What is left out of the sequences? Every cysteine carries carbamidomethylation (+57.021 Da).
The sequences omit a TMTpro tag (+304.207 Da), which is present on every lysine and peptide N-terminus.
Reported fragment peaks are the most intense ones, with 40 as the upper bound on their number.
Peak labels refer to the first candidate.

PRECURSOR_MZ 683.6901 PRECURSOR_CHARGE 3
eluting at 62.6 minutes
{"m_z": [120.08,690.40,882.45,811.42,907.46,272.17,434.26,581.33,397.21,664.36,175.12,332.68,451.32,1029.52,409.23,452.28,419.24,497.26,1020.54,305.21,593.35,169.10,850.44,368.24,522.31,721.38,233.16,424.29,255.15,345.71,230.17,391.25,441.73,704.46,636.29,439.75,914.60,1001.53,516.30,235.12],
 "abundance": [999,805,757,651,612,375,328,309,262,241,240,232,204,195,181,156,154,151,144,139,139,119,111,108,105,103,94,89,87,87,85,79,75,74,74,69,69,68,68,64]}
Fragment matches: 175.12 = y1, 272.17 = y2, 409.23 = y3, 522.31 = y4, 593.35 = y5, 690.40 = y6, 345.71 = y6^2, 850.44 = y7, 907.46 = y8, 1020.54 = y9, 434.26 = b1, 581.33 = b2, 811.42 = b4, 882.45 = b5, 1029.52 = b6, 255.15 = y2-17, 664.36 = b3-18, 1001.53 = a6, 169.10 = internal PA, 235.12 = internal HP, 419.24 = internal PAIH, 120.08 = imm. F, 305.21 = intact tag
Top hit: EFTEAFLGCPAIHPR (prob. 0.99)
Formula: C87[13C]7H142N22[15N]2O25S
Theoretical neutral mass: 2048.0474 Da
Precursor error: +0.5 ppm
Matched intensity: 78%
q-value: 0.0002

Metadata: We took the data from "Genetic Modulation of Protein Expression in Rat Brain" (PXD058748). The origin of the sample is Rattus norvegicus. The sample: material: whole brain. The enzyme used for digestion was trypsin. Spectra were recorded on Orbitrap Fusion using HCD fragmentation.